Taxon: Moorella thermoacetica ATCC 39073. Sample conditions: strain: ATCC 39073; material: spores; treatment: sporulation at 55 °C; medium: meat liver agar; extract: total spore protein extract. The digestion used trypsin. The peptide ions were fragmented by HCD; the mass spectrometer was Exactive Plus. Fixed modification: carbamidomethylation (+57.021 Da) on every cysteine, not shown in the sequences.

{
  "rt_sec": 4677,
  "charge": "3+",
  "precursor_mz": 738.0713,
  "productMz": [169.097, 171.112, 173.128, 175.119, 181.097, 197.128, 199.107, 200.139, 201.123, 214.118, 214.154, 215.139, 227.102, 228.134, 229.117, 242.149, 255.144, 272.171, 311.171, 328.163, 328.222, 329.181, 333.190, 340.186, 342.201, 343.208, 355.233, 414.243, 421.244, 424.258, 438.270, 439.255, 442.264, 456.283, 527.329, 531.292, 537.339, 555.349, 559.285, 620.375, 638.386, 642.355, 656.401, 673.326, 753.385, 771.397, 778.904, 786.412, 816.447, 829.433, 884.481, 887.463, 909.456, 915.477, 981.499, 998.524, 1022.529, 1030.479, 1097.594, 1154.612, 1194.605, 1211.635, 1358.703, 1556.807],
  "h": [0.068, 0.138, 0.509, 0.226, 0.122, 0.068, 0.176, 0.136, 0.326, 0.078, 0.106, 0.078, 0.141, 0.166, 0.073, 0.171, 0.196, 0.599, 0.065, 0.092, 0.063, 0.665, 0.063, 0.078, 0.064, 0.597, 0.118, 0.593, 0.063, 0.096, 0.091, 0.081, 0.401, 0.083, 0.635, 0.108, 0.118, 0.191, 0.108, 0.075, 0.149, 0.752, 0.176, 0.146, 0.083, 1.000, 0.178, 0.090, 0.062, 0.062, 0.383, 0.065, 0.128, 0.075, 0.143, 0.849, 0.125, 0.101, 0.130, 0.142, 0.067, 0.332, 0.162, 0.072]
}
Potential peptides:
  TVQLLTPTFGGVNLEDIAAPR	very high
PTMs: none; Elemental formula: C99H162N26O31; Calculated mass: 2211.1899 Da; Share of listed intensity explained: 88%; Backbone bonds with an ion: 18 of 20; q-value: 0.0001; Stretches of unproven order: T1-V2, P7-T8
Annotation: [(771.397, "y7"), (998.524, "y9"), (642.355, "y6"), (329.181, "b3"), (527.329, "y5"), (272.171, "y2"), (343.208, "y3"), (414.243, "y4"), (173.128, "a2"), (442.264, "b4"), (884.481, "y8"), (1211.635, "y12"), (201.123, "b2"), (175.119, "y1"), (255.144, "y2-NH3"), (555.349, "b5"), (778.904, "y15^2"), (656.401, "b6"), (199.107, "internal-TP"), (242.149, "internal-QL"), (228.134, "internal-VQ"), (1358.703, "y13"), (638.386, "b6-H2O"), (981.499, "y9-NH3"), (1154.612, "y11"), (171.112, "internal-TP-CO"), (200.139, "internal-VQ-CO"), (1097.594, "y10"), (181.097, "internal-TP-H2O"), (355.233, "internal-QLL"), (537.339, "b5-H2O"), (559.285, "internal-PTFGGV"), (214.154, "internal-QL-CO"), (424.258, "b4-H2O"), (328.163, "internal-GGVN"), (456.283, "internal-QLLT"), (753.385, "y7-H2O"), (215.139, "internal-LT"), (214.118, "internal-VN"), (229.117, "internal-DI"), (1556.807, "y15"), (197.128, "internal-LT-H2O"), (169.097, "internal-AP"), (1194.605, "y12-NH3"), (311.171, "b3-H2O"), (328.222, "internal-LLT"), (829.433, "y16^2")]